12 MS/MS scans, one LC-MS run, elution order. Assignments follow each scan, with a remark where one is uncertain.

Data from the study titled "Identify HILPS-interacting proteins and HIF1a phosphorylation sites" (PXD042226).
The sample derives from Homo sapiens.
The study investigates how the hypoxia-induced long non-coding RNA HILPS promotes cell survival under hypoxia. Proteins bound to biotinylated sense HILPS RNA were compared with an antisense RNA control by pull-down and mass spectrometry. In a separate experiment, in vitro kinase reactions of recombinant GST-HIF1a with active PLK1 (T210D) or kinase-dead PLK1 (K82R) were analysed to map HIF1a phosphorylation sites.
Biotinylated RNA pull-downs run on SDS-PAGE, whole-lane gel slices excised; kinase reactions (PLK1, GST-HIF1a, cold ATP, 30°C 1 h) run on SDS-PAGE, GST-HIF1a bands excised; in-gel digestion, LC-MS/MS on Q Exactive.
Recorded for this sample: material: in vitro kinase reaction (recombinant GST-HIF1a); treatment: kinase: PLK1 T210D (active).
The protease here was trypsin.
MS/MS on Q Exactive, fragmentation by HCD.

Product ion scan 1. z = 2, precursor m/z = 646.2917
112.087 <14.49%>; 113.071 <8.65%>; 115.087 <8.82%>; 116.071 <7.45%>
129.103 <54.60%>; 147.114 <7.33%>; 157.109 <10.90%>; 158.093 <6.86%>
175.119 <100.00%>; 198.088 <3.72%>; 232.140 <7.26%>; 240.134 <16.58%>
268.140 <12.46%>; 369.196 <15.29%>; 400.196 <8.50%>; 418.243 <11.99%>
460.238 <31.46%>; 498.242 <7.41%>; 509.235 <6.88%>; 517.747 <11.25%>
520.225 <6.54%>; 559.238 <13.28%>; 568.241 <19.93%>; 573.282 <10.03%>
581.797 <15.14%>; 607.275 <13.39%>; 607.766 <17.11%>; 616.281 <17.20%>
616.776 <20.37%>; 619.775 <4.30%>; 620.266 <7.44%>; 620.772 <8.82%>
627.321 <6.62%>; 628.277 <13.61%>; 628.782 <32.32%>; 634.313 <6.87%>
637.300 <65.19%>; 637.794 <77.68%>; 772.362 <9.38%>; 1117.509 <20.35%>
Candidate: QRDEKDEHGR, carrying a sodium ion in place of a proton (+21.982 Da) at an undetermined site [highly likely]
Marked peaks: 175.119 (y1) | 232.140 (y2) | 369.196 (y3) | 520.225 (y4) | 400.196 (b3) | 772.362 (b6) | 559.238 (b9^2) | 157.109 (y1-H2O) | 158.093 (y1-NH3) | 268.140 (b2-NH3) | 112.087 (immonium R-NH3)

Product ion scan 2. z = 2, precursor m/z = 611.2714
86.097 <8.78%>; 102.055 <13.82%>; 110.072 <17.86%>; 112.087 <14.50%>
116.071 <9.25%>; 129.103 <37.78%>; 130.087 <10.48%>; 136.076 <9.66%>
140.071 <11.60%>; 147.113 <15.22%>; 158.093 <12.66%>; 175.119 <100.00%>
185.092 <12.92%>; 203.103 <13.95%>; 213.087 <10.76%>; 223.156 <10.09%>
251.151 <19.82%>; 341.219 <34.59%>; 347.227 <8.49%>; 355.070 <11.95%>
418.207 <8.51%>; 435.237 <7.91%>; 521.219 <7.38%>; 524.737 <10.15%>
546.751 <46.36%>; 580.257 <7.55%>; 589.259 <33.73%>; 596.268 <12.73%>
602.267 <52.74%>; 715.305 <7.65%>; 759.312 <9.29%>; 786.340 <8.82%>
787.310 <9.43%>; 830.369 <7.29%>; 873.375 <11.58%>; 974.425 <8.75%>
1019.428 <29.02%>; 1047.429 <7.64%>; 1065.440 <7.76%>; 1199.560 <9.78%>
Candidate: no peptide assigned

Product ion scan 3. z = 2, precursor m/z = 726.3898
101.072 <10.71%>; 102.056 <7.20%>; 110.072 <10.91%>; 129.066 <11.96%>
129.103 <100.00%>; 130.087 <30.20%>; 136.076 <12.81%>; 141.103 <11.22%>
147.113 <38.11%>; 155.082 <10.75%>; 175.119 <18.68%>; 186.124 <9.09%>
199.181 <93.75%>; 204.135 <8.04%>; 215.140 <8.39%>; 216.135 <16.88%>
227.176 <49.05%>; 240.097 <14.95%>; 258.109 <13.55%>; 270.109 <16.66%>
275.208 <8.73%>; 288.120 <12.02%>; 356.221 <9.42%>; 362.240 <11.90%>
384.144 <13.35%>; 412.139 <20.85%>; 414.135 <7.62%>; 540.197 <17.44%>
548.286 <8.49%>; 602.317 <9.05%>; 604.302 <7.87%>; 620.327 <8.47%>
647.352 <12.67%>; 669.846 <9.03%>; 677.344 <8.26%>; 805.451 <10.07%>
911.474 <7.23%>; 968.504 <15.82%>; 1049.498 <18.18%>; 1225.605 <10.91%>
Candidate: LLEQYK(cam)EESKK [about even]; or LLEQYKE(cam)ESKK [less likely]; or LLEQYKEE(cam)SKK [less likely]
Localization is not certain.
Marked peaks (best match): 147.113 (y1) | 275.208 (y2) | 362.240 (y3) | 620.327 (y5) | 805.451 (y6) | 968.504 (y7) | 1225.605 (y9) | 669.846 (y10^2) | 227.176 (b2) | 356.221 (b3) | 129.103 (y1-H2O) | 130.087 (y1-NH3) | 602.317 (y5-H2O) | 604.302 (y9-H2O^2) | 199.181 (a2) | 216.135 (internal SK) | 240.097 (internal EQ-H2O) | 258.109 (internal EQ) | 101.072 (immonium Q) | 102.056 (immonium E) | 136.076 (immonium Y)

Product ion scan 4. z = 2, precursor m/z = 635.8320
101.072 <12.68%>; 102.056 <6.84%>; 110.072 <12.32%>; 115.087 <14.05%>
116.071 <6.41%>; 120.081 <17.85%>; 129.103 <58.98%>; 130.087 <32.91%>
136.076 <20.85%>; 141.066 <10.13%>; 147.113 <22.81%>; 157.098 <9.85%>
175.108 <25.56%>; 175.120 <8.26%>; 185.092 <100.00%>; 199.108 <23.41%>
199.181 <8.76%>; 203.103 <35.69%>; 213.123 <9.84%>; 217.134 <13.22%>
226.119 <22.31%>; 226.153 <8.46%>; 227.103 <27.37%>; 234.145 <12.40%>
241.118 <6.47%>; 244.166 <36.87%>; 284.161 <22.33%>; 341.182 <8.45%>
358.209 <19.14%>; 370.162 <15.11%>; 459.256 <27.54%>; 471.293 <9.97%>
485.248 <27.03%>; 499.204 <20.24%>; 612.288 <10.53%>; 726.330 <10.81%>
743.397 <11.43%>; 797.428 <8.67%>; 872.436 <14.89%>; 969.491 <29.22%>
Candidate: TTVPEE(me)ELNPK [about even]; or TTVPEEE(me)LNPK [about even]
Localization is not certain.
Marked peaks (best match): 147.113 (y1) | 244.166 (y2) | 358.209 (y3) | 471.293 (y4) | 743.397 (y6) | 872.436 (y7) | 969.491 (y8) | 485.248 (y8^2) | 203.103 (b2) | 129.103 (y1-H2O) | 130.087 (y1-NH3) | 226.153 (y2-H2O) | 341.182 (y3-NH3) | 185.092 (b2-H2O) | 284.161 (b3-H2O) | 175.108 (a2) | 199.108 (internal PE-CO) | 227.103 (internal PE) | 370.162 (internal PEE(me)) | 499.204 (internal PEE(me)E) | 612.288 (internal PEE(me)EL) | 726.330 (internal PEE(me)ELN) | 102.056 (immonium E)

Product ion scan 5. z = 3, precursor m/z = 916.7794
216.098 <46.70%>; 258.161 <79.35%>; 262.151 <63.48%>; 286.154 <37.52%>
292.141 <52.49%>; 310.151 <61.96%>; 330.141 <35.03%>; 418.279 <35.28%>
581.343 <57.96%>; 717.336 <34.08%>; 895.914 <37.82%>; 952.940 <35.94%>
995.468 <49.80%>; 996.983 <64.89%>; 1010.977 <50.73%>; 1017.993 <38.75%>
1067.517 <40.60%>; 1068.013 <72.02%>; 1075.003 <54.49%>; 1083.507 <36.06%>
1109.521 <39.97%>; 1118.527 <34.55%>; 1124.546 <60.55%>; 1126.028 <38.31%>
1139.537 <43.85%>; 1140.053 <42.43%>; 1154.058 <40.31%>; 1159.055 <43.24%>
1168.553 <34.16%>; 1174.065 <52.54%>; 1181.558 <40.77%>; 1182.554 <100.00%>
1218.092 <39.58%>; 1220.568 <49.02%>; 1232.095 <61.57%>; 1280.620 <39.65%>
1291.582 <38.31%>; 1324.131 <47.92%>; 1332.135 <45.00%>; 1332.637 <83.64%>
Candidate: not identified

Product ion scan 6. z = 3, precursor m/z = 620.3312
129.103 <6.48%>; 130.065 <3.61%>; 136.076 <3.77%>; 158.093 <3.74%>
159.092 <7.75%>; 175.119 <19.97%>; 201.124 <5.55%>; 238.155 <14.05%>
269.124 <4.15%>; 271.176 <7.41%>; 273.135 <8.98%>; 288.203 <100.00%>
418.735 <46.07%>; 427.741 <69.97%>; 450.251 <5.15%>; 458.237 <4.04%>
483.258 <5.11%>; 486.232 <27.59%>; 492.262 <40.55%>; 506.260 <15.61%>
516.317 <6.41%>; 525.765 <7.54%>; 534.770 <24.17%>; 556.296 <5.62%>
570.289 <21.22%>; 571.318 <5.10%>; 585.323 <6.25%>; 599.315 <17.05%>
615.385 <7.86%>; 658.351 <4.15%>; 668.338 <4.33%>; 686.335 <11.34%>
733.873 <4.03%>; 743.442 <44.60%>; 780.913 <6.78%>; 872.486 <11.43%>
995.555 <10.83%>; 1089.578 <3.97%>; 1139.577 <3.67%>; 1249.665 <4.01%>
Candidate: ERAEISM(cam)LEGAVLDIR [more likely than not]
Marked peaks: 175.119 (y1) | 288.203 (y2) | 516.317 (y4) | 615.385 (y5) | 743.442 (y7) | 872.486 (y8) | 486.232 (b4) | 599.315 (b5) | 158.093 (y1-NH3) | 271.176 (y2-NH3) | 427.741 (y8-H2O^2) | 269.124 (b2-NH3) | 668.338 (b6-H2O) | 458.237 (a4) | 571.318 (a5) | 201.124 (internal IS)

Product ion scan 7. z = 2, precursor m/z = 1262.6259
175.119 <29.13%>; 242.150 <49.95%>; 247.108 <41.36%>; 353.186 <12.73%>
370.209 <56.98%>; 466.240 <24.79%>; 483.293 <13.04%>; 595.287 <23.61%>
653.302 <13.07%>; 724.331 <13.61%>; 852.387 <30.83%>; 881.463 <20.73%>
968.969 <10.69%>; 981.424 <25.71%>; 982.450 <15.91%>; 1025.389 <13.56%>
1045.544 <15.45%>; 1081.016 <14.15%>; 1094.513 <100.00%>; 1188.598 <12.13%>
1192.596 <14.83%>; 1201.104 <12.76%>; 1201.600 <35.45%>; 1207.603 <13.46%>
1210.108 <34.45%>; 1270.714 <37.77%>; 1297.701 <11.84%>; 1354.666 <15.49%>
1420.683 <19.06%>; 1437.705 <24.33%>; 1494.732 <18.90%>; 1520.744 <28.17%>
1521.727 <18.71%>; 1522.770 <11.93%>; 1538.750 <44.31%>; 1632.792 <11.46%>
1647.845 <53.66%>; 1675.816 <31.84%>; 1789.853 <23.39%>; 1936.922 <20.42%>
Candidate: LQQLFNHTM(cam)FILEQEEYQR [more likely than not]
Marked peaks: 175.119 (y1) | 466.240 (y3) | 595.287 (y4) | 724.331 (y5) | 852.387 (y6) | 981.424 (y7) | 1094.513 (y8) | 1207.603 (y9) | 1354.666 (y10) | 242.150 (b2) | 370.209 (b3) | 483.293 (b4) | 881.463 (b7) | 353.186 (b3-NH3)

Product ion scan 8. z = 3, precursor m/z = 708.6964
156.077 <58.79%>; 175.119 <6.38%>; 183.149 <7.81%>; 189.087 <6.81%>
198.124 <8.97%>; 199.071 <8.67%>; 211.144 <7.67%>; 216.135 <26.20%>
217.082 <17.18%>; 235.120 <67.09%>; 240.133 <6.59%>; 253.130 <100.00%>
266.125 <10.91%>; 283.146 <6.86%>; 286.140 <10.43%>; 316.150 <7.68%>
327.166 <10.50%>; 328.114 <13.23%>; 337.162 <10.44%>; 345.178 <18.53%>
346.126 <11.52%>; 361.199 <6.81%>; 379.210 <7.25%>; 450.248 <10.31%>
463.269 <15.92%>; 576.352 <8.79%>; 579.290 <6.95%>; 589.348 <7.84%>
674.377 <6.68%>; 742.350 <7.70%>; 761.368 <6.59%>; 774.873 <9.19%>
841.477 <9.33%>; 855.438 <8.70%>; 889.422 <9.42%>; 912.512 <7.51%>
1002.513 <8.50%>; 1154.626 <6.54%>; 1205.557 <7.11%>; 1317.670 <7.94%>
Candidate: SKESEVFYELAHQLPLPH [almost certain]
Marked peaks: 156.077 (y1) | 253.130 (y2) | 463.269 (y4) | 576.352 (y5) | 841.477 (y7) | 912.512 (y8) | 1154.626 (y10) | 216.135 (b2) | 345.178 (b3) | 774.873 (b13^2) | 235.120 (y2-H2O) | 198.124 (b2-H2O) | 327.166 (b3-H2O) | 183.149 (internal LP-CO) | 189.087 (internal ES-CO) | 199.071 (internal ES-H2O) | 211.144 (internal LP) | 217.082 (internal ES) | 266.125 (internal HQ) | 316.150 (internal SEV) | 328.114 (internal ESE-H2O) | 337.162 (internal AHQ) | 346.126 (internal ESE) | 379.210 (internal HQL) | 450.248 (internal LAHQ)

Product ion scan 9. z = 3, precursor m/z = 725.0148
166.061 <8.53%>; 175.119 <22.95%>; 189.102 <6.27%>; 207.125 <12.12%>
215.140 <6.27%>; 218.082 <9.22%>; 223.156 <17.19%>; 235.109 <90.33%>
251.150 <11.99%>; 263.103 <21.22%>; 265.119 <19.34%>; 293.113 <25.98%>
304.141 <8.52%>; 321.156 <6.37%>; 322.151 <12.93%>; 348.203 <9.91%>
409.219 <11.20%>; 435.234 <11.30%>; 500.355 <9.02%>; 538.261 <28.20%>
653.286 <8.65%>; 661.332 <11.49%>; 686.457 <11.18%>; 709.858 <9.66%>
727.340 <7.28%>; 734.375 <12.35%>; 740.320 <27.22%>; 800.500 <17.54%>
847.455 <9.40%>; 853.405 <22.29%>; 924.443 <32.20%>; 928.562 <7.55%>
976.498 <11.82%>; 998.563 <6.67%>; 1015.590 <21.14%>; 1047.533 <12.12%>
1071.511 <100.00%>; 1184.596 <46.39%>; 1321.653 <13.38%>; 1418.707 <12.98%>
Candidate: N(deam)FYELSPHIFALSDEAYR [highly likely]
Marked peaks: 175.119 (y1) | 409.219 (y3) | 538.261 (y4) | 653.286 (y5) | 740.320 (y6) | 853.405 (y7) | 924.443 (y8) | 1071.511 (y9) | 1184.596 (y10) | 1321.653 (y11) | 661.332 (y11^2) | 1418.707 (y12) | 709.858 (y12^2) | 263.103 (b2) | 321.156 (y2-NH3) | 235.109 (a2) | 223.156 (internal HI-CO) | 251.150 (internal HI) | 265.119 (internal YE-CO) | 293.113 (internal YE) | 304.141 (internal SPH-H2O) | 322.151 (internal SPH) | 348.203 (internal PHI) | 435.234 (internal LSPH)

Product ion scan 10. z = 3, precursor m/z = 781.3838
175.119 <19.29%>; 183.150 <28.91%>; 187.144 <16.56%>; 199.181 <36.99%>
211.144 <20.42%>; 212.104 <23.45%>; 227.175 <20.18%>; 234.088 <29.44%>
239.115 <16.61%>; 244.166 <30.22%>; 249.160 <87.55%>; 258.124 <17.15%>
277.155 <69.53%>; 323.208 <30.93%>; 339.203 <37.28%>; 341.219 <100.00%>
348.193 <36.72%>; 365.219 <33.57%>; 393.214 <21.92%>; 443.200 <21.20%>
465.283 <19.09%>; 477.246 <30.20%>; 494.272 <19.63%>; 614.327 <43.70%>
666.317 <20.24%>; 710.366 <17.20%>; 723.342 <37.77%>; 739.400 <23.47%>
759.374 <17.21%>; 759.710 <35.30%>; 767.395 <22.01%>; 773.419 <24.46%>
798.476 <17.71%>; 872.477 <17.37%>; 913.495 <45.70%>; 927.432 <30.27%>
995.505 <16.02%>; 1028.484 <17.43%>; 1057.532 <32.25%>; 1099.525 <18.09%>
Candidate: YIAWPLQGWQATFGGGDH(ox)PPK [highly likely]
Marked peaks: 244.166 (y2) | 341.219 (y3) | 494.272 (y4) | 666.317 (y6) | 723.342 (y7) | 927.432 (y9) | 1028.484 (y10) | 1099.525 (y11) | 277.155 (b2) | 348.193 (b3) | 323.208 (y3-H2O) | 477.246 (y4-NH3) | 249.160 (a2) | 183.150 (internal PL-CO) | 211.144 (internal PL) | 258.124 (internal AW) | 339.203 (internal PLQ) | 710.366 (internal PLQGWQ)

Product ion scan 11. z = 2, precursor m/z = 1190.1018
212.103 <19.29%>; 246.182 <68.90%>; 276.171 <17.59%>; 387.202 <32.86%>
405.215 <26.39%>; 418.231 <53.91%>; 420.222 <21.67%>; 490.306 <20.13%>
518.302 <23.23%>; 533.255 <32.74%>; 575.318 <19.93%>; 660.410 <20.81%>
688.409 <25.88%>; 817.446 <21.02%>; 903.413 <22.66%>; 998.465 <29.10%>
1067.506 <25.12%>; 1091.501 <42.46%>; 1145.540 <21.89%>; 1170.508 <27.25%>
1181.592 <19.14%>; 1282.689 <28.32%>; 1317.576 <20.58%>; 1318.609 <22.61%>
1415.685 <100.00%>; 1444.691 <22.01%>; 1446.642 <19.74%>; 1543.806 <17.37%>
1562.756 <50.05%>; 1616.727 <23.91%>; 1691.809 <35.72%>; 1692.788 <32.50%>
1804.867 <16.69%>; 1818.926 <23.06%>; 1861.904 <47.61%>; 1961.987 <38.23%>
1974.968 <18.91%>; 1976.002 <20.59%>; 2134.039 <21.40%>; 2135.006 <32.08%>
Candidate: KFELGLEFPNLPYYIDGDVK + a sodium ion in place of a proton (+21.982 Da) (site open) [highly likely]
Marked peaks: 246.182 (y2) | 418.231 (y4) | 1091.501 (y9) | 1318.609 (y11) | 1415.685 (y12) | 1562.756 (y13) | 1691.809 (y14) | 1804.867 (y15) | 1861.904 (y16) | 1974.968 (y17) | 276.171 (b2) | 405.215 (b3) | 518.302 (b4) | 575.318 (b5) | 688.409 (b6) | 817.446 (b7) | 1961.987 (b16) | 2134.039 (b18) | 1067.506 (b18^2) | 387.202 (b3-H2O) | 490.306 (a4) | 660.410 (a6) | 1181.592 (prec-NH3^2) | 212.103 (internal PN)

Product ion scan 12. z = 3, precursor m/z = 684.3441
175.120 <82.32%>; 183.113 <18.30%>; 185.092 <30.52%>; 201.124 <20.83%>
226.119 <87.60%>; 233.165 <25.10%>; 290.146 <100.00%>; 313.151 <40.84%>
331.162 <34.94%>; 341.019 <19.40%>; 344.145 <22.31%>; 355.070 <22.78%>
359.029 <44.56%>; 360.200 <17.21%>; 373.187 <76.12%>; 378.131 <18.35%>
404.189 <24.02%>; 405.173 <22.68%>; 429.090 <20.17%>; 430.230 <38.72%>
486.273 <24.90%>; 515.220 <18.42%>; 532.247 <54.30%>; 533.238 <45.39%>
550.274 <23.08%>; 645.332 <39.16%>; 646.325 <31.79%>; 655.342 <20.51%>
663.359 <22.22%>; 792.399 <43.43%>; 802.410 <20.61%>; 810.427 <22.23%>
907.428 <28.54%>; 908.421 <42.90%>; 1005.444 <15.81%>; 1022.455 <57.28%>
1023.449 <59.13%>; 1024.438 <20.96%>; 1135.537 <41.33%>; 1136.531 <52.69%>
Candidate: TTQVPQFILDDFIQNDR via the M+1 peak [highly likely]
Marked peaks: 175.120 (y1) | 290.146 (y2) | 404.189 (y3) | 532.247 (y4) | 645.332 (y5) | 792.399 (y6) | 907.428 (y7) | 1022.455 (y8) | 1135.537 (y9) | 331.162 (b3) | 430.230 (b4) | 655.342 (b6) | 802.410 (b7) | 515.220 (y4-NH3) | 185.092 (b2-H2O) | 313.151 (b3-H2O) | 226.119 (internal PQ) | 344.145 (internal LDD) | 373.187 (internal PQF) | 378.131 (internal DDF) | 486.273 (internal PQFI)